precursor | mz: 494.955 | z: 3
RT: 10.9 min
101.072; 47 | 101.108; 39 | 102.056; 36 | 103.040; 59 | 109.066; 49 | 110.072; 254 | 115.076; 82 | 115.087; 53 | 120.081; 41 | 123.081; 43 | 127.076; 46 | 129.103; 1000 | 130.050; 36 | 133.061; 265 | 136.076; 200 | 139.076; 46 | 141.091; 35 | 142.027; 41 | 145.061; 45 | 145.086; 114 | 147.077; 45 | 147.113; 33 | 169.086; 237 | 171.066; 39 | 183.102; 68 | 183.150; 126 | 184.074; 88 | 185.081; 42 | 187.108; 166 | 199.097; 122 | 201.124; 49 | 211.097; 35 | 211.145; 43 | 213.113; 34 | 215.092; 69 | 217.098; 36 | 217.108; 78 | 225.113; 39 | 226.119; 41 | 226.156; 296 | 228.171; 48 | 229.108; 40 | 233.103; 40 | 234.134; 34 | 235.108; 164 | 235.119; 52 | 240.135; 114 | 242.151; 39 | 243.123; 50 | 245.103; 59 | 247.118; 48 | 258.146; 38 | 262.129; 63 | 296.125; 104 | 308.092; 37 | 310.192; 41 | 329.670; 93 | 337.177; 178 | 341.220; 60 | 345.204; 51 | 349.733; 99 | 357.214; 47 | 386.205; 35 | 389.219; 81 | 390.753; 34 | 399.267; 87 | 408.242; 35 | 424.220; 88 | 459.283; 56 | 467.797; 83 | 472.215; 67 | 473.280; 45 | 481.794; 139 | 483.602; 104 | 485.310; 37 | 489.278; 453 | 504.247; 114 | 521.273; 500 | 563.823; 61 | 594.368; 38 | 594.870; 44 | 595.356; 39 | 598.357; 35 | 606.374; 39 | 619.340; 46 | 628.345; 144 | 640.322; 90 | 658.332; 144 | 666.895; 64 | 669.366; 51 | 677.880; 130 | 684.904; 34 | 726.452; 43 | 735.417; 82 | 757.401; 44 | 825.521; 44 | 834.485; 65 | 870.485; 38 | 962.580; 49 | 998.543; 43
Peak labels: 133.061 is y1 +N, 296.125 is y2 +Y, 424.220 is y3 +K, 521.273 is y4 +P, 658.332 is y5 +H, 329.670 is y5^2, 757.401 is y6 +V, 870.485 is y7 +I, 998.543 is y8 +Q, 563.823 is y9^2 +K, 628.345 is y10^2 +E, 677.880 is y11^2 +V, 228.171 is b2 +KV, 357.214 is b3 +E, 485.310 is b4 +K, 726.452 is b6 +QI, 825.521 is b7 +V, 962.580 is b8 +H, 481.794 is b8^2, 594.368 is b10^2 +PK, 504.247 is y4-NH3, 619.340 is y10-H2O^2, 669.366 is y11-NH3^2, 211.145 is b2-NH3, 595.356 is b5-H2O, 473.280 is b8-NH3^2, 666.895 is b11-H2O^2, 101.108 is a1, 489.278 is p-NH3^3, 341.220 is internal QIV, 386.205 is internal EKQ, 389.219 is internal PKY, 101.072 is imm Q, 102.056 is imm E, 110.072 is imm H, 136.076 is imm Y, 594.870 is b10^2 iso1
Possible identities:
#1 KVEKQIVHPKYN | 0.99
Elemental formula: C68H111N19O18
Monoisotopic mass: 1481.8354 Da
Intensity explained: 41%
Bond coverage: 11 of 11
Protein: Mast cell protease 4 (Mcpt4, P21812)

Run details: The specimen is from Mus musculus. Conditions of this sample: material: brain; strain: C57BL/KS; genotype: Lepr db/+; health: lean control; time: age 15 weeks. Sample preparation did not include digestion with a protease. How were the ions fragmented? By HCD.